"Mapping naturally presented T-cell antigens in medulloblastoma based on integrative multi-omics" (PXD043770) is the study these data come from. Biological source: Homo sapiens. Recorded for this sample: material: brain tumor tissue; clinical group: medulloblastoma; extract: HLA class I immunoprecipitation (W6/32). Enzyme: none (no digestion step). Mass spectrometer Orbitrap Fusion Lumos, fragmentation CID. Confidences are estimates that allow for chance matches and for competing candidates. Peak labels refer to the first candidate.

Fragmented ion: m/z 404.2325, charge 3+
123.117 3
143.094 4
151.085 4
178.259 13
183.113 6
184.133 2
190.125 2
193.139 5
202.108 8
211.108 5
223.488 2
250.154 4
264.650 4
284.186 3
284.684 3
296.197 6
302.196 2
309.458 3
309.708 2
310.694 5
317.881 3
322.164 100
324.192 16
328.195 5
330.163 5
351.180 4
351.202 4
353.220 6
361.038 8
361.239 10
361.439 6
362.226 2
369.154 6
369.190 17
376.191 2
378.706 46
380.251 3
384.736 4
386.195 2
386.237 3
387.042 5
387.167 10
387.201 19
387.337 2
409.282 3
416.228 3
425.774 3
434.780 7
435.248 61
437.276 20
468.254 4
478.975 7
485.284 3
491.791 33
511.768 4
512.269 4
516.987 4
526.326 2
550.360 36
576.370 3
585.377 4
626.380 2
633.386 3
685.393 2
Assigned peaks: 211.108 [b2-H2O], 264.650 [y4²⁺], 322.164 [y5²⁺], 324.192 [b3-H2O], 328.195 [y8³⁺], 378.706 [y6²⁺], 435.248 [y7²⁺], 437.276 [b4-H2O], 491.791 [y8²⁺], 550.360 [b5-H2O]
Possible identities:
* EVILIDPFHK (0.99)
Modifications: none | Precursor error: -0.1 ppm | Share of listed intensity explained: 56% | Cleavages seen: 5 of 9 | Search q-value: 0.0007 | Protein: Large ribosomal subunit protein eL15 (RPL15, P61313) | Precursor neutral mass: 1209.676 Da